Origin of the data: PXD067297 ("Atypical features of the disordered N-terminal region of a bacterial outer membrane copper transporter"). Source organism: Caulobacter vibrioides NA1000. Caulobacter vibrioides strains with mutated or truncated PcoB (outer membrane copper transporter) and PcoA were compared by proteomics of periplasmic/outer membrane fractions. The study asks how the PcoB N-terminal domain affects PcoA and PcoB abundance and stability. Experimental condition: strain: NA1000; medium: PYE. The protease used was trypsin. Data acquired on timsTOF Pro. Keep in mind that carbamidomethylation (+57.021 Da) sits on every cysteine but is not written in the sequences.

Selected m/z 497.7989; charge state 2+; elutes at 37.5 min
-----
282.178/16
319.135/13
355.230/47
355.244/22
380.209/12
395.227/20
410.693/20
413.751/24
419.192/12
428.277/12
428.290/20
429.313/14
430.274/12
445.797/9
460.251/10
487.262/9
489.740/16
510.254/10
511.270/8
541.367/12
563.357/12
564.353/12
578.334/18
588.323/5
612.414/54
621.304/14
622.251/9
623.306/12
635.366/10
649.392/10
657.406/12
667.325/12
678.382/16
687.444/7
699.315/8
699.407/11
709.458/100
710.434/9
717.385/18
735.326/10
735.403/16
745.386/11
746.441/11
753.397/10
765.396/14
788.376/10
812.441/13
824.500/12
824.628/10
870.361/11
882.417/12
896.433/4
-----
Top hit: GLDPALPALK [very high]
Modifications: none
Elemental formula: C46H79N11O13
Theoretical neutral mass: 993.5859 Da
Error: -2.6 ppm
Explained intensity: 36%
Bond coverage: 6 of 9
Taxon: Caulobacter vibrioides
Observed mass: 993.583 Da
Fragment assignments: 428.290 = y4; 541.367 = y5; 612.414 = y6; 709.458 = y7; 355.230 = y7++; 824.500 = y8; 735.403 = b8; 717.385 = b8-H2O; 563.357 = PALPAL internal